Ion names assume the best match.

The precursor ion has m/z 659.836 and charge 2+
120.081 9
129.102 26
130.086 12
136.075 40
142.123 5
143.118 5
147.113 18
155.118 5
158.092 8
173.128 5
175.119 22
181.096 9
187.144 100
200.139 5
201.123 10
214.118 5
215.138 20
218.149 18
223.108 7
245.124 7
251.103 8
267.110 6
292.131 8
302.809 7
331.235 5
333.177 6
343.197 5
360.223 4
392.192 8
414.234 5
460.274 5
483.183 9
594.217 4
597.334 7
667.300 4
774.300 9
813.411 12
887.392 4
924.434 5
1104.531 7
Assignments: 187.14: a2; 136.08: immonium Y; 129.10: y1-H2O; 215.14: b2; 218.15: y2; 147.11: y1; 130.09: y1-NH3; 813.41: y7; 201.12: y2-NH3; 483.18: int(TDHE); 292.13: int(YQ); 597.33: y5; 1104.53: y9; 267.11: int(HE); 460.27: y4; 331.24: y3; 924.43: y8-NH3; 200.14: y2-H2O
Match: TIYQTDHEIAK
Probability correct: 0.99
Molecular formula: C58H91N15O20; Bond coverage: 7 of 10; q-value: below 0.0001; Protein match: MerR-family transcriptional regulator (PMI3673, B4EXM3); Position in protein: 309-319; Organism: Proteus mirabilis; Stretches of unproven order: T1-I2, Y3-Q4, T5-D6

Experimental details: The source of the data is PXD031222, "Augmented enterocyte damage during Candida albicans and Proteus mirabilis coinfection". The study covers Candida albicans and Proteus mirabilis HI4320. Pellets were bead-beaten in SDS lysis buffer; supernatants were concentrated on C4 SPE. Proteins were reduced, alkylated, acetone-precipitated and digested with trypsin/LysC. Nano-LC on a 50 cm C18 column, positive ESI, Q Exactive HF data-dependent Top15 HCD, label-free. Recorded for this sample: strain: HI4320; medium: KBM cell culture medium; treatment: none (unconditioned medium); time: 5 h. Proteins were digested with trypsin. MS used: Q Exactive HF.